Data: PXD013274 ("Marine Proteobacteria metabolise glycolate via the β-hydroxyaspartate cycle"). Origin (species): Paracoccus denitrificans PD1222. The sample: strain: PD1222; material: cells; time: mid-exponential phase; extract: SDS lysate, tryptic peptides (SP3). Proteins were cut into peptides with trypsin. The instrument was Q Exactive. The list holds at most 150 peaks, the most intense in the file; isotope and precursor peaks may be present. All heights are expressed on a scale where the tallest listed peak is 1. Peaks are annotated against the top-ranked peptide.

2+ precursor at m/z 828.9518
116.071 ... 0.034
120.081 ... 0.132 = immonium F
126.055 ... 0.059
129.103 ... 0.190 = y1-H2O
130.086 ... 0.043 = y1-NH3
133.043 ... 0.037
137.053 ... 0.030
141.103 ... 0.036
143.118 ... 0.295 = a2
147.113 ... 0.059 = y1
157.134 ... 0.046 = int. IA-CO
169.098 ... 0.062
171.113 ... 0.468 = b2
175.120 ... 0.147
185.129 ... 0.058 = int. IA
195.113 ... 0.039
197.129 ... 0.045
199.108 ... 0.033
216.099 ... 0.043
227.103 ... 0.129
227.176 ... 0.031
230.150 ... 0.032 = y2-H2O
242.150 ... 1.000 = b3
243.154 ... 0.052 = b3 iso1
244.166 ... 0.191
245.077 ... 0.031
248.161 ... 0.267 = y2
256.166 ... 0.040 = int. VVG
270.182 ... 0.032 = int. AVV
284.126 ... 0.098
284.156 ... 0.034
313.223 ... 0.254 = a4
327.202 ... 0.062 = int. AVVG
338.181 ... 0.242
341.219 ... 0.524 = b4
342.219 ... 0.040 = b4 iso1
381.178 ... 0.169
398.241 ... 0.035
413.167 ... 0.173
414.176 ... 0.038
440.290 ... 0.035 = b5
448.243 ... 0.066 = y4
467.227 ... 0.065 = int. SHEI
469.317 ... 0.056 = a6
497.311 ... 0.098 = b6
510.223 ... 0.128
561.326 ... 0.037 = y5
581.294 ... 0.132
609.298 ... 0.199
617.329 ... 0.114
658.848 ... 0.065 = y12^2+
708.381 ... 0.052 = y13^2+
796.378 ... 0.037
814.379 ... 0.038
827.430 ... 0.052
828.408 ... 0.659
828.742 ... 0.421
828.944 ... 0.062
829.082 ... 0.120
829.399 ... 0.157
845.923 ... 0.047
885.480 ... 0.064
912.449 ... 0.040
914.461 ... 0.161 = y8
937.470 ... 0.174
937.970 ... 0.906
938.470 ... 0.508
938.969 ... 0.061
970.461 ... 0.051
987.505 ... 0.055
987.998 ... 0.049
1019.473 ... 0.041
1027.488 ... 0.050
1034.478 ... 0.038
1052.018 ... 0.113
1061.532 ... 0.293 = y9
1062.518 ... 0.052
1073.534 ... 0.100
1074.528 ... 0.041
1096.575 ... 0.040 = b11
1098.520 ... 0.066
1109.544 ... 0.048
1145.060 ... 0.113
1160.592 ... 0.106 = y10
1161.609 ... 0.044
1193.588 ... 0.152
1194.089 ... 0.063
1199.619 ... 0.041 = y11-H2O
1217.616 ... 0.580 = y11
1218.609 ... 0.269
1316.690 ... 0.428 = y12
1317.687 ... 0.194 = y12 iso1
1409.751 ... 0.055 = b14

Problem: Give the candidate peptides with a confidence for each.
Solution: GIAVVGVFSHEIAETK
Match probability: 0.99

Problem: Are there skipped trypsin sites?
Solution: No site was missed.

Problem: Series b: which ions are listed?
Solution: b2, b3, b4, b5, b6, b11 and b14.

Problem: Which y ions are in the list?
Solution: y1, y2, y4, y5, y8, y9, y10, y11, y12 and y13.